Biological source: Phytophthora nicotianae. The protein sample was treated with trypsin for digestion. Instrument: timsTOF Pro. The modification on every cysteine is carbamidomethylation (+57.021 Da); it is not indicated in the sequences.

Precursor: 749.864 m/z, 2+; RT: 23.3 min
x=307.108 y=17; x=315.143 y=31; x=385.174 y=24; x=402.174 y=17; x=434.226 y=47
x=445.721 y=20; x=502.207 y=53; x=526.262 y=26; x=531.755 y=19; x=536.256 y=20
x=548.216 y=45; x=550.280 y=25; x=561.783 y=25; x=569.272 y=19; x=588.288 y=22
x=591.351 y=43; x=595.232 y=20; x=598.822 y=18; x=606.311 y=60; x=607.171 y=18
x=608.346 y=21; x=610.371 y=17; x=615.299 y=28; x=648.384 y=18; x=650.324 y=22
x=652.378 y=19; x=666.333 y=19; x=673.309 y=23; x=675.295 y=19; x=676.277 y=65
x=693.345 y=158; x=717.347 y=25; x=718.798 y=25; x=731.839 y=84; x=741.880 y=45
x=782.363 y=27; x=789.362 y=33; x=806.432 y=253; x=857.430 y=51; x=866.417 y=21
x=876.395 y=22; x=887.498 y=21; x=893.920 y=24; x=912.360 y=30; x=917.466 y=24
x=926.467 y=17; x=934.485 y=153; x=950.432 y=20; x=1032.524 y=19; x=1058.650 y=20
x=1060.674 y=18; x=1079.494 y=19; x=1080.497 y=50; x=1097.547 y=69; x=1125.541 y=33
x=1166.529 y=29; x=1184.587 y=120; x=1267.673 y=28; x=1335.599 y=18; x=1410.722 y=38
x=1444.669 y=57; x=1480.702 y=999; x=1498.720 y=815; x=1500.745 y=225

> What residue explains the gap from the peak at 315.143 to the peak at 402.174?
Difference 87.031, in line with serine (S) (residue mass 87.032).

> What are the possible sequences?
- QWSYQLSATTADK: 99%

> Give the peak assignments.
434.226: y4
606.311: y6
693.345: y7
806.432: y8
934.485: y9
1097.547: y10
1184.587: y11
315.143: b2
402.174: b3
1166.529: b10
588.288: y6-H2O
917.466: y9-NH3
548.216: b4-NH3
675.295: b5-H2O
676.277: b5-NH3
789.362: b6-NH3
876.395: b7-NH3
1335.599: b12-NH3
1498.720: precursor

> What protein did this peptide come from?
Titin (AM587_10015213, A0A0W8D4M7), residues 6248 to 6260 (not unique: other genes encoding it, 4).

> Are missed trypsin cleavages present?
No.

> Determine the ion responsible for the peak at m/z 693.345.
m/z 693.345 is labelled y7, which refers to the last 7 residues (SATTADK), charge 1+.

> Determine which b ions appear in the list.
b2, b3 and b10.